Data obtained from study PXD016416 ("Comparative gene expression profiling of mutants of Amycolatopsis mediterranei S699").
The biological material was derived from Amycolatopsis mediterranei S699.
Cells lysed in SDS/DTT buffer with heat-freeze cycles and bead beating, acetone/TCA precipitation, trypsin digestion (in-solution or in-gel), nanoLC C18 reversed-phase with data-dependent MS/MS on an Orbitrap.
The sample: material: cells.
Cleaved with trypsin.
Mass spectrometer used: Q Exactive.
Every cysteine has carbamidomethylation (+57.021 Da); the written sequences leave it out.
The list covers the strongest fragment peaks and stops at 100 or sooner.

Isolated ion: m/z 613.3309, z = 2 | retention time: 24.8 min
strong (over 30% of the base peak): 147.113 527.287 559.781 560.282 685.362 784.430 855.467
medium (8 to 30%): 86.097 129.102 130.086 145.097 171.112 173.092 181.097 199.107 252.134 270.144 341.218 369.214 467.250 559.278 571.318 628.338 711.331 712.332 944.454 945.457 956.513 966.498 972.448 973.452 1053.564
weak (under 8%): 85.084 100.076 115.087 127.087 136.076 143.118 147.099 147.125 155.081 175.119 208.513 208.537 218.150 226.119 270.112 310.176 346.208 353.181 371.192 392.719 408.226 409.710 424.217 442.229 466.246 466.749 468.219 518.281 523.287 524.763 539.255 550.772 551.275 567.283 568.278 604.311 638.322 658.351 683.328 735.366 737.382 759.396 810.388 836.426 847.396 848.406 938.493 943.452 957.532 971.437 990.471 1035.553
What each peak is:
- y1, 147.11
- y2, 218.15
- y4, 346.21
- y6, 571.32
- y7, 628.34
- y8, 685.36
- y9, 784.43
- y9++, 392.72
- y10, 855.47
- y11, 956.51
- y12, 1053.56
- y12++, 527.29
- b2, 173.09
- b3, 270.14
- b4, 371.19
- b5, 442.23
- y1-H2O, 129.10
- y1-NH3, 130.09
- y12-H2O, 1035.55
- y12-H2O++, 518.28
- b2-H2O, 155.08
- b3-H2O, 252.13
- b4-H2O, 353.18
- b5-H2O, 424.22
- b6-H2O, 523.29
- a2, 145.10
- internal AV-CO, 143.12
- internal AV, 171.11
- internal TP-H2O, 181.10
- internal TP, 199.11
- internal PQ, 226.12
- internal PTAV, 369.21
ID: ATPTAVGGPQGAAK
Certainty: 99%
Also possible: none found
Modified residues: none
Formula: C52H88N16O18
Calculated monoisotopic mass: 1224.6463 Da
Explained intensity: 56%
Bonds covered: 10 of 13
Source protein: Glucose-6-phosphate isomerase (RAM_14265, A0A9R0NVF2)
Residues: 311-324
Taxon: Amycolatopsis mediterranei
Termini: one end was not made by the enzyme